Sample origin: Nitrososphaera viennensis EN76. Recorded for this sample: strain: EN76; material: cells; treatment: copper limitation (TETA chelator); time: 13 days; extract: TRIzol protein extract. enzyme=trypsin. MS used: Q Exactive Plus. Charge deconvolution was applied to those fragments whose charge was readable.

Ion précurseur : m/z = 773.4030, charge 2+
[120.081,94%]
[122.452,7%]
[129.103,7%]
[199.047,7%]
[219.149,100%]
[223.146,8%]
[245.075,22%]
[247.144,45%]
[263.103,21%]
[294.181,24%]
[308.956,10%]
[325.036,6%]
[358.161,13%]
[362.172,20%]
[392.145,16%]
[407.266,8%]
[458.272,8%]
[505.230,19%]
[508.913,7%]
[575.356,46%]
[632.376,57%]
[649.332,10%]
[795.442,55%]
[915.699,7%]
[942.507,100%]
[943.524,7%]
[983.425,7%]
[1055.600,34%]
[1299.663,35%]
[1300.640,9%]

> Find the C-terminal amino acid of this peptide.
Lysine, symbol K.

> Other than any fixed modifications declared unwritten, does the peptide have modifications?
No modification to report.

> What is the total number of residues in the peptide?
Residue count: 13.

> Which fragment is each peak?
y8 942.507; a2 219.149; immonium F 120.081; y6 632.376; y7 795.442; y5 575.356; b2 247.144; y11 1299.663; y9 1055.600; y2 294.181; internal DE 245.075; internal FD 263.103; b3 362.172; internal FDEL 505.230; internal FDE 392.145; internal DEL 358.161; y3 407.266; y1-H2O 129.103

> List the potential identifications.
VFDELFYGPALFK (prob. 0.99)

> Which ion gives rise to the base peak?
The peak at m/z 942.507 is assigned to y8, which represents the last 8 residues (FYGPALFK), charge 1+.

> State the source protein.
Putative haloacid dehalogenase domain protein hydrolase (NVIE_023550, A0A060HN64), residues 139 to 151.

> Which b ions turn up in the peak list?
b2 and b3.

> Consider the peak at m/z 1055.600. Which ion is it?
m/z 1055.600 = y9; the last 9 residues (LFYGPALFK), charge 1+.